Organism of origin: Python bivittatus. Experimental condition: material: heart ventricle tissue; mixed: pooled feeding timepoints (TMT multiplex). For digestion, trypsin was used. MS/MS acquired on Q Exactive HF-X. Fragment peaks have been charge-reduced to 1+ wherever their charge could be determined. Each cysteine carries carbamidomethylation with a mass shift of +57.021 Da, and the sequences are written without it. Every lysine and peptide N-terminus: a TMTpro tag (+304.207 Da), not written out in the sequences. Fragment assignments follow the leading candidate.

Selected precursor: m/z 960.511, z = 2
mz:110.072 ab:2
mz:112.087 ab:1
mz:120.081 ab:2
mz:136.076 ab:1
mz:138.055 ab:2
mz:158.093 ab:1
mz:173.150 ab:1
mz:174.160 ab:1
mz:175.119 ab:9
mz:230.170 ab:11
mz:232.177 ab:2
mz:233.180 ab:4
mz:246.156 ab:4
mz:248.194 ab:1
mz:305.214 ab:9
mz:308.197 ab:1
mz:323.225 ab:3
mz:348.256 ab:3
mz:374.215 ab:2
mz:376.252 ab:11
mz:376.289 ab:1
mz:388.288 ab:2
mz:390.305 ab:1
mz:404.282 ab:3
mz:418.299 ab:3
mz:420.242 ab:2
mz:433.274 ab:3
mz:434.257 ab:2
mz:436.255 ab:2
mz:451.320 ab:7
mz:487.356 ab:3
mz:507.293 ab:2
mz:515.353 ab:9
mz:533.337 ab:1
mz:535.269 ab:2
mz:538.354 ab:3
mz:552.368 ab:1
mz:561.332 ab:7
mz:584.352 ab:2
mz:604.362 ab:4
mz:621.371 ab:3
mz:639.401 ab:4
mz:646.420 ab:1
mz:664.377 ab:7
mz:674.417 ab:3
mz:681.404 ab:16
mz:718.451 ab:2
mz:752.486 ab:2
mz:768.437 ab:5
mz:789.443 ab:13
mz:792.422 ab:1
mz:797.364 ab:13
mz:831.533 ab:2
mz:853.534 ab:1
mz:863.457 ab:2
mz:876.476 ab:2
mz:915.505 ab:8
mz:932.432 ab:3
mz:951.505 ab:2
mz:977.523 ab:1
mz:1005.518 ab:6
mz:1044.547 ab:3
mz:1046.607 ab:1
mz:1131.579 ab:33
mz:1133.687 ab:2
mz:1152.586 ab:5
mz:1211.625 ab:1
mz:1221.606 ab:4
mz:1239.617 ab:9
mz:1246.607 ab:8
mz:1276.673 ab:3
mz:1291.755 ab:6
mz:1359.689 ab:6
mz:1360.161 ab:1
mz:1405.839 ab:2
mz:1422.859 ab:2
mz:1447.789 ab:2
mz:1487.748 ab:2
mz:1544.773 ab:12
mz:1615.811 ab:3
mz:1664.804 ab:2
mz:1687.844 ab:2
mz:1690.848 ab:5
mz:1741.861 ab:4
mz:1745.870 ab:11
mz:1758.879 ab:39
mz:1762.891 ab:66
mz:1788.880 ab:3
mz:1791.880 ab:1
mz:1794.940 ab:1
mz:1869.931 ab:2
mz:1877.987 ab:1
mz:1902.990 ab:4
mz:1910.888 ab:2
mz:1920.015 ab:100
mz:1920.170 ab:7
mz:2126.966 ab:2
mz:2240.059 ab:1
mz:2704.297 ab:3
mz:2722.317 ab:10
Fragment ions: 175.119 y1 +R, 246.156 y2 +A, 374.215 y3 +Q, 584.352 y5 +PL, 681.404 y6 +P, 768.437 y7 +S, 915.505 y8 +F, 1044.547 y9 +E, 1131.579 y10 +S, 1246.607 y11 +N[+0.9840], 1359.689 y12 +L, 1487.748 y13 +Q, 1544.773 y14 +G, 376.252 b1 +A, 433.274 b2 +G, 561.332 b3 +Q, 674.417 b4 +L, 789.443 b5 +N[+0.9840], 876.476 b6 +S, 1005.518 b7 +E, 1152.586 b8 +F, 1239.617 b9 +S, 158.093 y1-NH3, 664.377 y6-NH3, 1221.606 b9-H2O, 348.256 a1, 533.337 a3, 646.420 a4, 977.523 a7, 1211.625 a9, 951.505 precursor-H2O²⁺, 1920.015 precursor, 308.197 internal PPL, 436.255 internal PPLQ, 507.293 internal PPLQA, 112.087 immonium R-NH3, 120.081 immonium F, 305.214 intact tag
Putative peptide: AGQLN[+0.9840]SEFSPPLQAR
Match confidence: 0.99
Lower-ranked matches: none in contention
PTMs: deamidation on N5 | Chemical formula: C78[13C]7H135N21[15N]2O27 | Calculated monoisotopic mass: 1919.0073 Da | Explained intensity: 51% | Cleavages seen: 13 of 14 | Protein's organism: Python bivittatus | Precursor neutral mass: 1919.007 Da | Order not fixed by the main ion series: P11-L12